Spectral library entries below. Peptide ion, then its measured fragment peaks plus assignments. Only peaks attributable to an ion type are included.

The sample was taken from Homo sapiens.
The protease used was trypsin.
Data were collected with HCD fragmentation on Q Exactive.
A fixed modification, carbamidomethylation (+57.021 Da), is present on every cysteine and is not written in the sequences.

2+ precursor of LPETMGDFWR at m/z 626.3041
102.056, 262 [immonium E]
120.083, 999 [immonium F]
159.093, 242 [immonium W]
175.121, 257 [y1]
183.151, 190 [a2]
211.145, 163 [b2]
560.753, 222 [y9-H2O 2+]
569.757, 367 [y9 2+]
680.322, 285 [y5]
912.418, 519 [y7]
1041.466, 354 [y8]
Posterior probability: 99%